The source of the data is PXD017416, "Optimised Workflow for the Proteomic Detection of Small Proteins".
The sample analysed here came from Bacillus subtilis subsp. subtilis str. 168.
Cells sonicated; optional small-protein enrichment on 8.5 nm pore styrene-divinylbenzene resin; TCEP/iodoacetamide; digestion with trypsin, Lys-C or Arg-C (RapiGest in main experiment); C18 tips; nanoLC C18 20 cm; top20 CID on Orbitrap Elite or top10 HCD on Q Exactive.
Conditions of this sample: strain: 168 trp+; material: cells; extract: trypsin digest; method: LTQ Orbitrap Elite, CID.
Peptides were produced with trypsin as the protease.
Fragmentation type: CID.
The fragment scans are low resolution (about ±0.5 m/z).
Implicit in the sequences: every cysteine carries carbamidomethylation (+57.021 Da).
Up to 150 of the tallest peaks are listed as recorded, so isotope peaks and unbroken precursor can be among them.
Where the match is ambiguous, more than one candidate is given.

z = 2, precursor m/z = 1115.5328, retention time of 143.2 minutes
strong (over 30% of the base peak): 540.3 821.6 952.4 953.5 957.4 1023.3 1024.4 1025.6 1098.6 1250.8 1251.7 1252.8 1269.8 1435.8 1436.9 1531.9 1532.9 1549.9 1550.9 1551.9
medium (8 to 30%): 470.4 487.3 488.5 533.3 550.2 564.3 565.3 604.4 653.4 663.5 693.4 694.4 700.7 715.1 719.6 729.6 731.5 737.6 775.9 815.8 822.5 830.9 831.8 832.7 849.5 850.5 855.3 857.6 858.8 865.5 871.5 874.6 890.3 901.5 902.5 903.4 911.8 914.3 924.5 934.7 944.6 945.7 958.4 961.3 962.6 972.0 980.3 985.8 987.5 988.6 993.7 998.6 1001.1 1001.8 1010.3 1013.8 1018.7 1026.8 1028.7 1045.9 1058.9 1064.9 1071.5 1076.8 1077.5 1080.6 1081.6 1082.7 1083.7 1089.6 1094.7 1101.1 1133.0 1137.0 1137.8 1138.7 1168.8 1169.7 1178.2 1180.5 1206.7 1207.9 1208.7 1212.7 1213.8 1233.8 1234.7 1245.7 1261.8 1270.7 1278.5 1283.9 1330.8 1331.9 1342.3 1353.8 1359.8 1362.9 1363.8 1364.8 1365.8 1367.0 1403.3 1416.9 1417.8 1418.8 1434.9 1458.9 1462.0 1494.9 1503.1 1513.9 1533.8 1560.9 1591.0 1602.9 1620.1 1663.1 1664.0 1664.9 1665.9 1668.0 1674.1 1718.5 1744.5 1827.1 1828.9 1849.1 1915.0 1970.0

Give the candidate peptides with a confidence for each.
SVMSYIDAINLAMKEEMER, 99%

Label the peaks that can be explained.
540.3 a5, 564.3 y4, 663.5 b6-H2O, 693.4 y5, 694.4 y5 isotope, 821.6 y6, 822.5 y6 isotope, 849.5 b8-H2O, 850.5 b8-H2O isotope, 952.4 y7, 953.5 y7 isotope, 957.4 y16(2+), 962.6 b9-H2O, 1094.7 b10, 1207.9 b11, 1208.7 b11 isotope, 1250.8 y10, 1261.8 b12-NH3, 1363.8 y11, 1364.8 y11 isotope, 1434.9 y12, 1549.9 y13, 1663.1 y14

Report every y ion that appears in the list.
y4, y5, y6, y7, y10, y11, y12, y13, y14 and y16.

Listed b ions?
b10 and b11.